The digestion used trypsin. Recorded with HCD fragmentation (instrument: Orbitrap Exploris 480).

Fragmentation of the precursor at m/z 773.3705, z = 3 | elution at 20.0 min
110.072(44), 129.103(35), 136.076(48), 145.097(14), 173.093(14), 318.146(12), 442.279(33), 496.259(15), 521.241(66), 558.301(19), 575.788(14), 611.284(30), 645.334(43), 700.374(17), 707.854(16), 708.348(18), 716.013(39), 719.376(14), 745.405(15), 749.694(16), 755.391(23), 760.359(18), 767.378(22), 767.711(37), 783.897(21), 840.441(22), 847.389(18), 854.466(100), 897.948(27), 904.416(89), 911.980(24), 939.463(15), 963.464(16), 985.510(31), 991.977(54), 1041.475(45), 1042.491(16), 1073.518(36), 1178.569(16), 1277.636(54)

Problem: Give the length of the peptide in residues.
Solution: 23 amino acid residues.

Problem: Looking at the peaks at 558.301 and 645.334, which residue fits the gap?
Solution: The gap amounts to 87.033; the matching residue is serine (S) at residue mass 87.032.

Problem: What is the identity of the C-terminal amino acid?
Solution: It is arginine (R).

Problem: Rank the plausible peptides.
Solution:
1. ATYGMDIGRNVVHGSDSPASAGR: 99%

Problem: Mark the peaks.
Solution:
y6: 558.301
y7: 645.334
y8: 760.359
y9: 847.389
y10: 904.416
y11: 1041.475
y11++: 521.241
y15++: 755.391
y16++: 783.897
y17++: 840.441
y18++: 897.948
y19++: 963.464
y20++: 991.977
y21++: 1073.518
y21+++: 716.013
y22+++: 749.694
b2: 173.093
b11: 1178.569
b12: 1277.636
b13++: 707.854
b3-H2O: 318.146
a2: 145.097
precursor-H2O+++: 767.378
imm(H): 110.072
imm(Y): 136.076
precursor-H2O+++ 13C: 767.711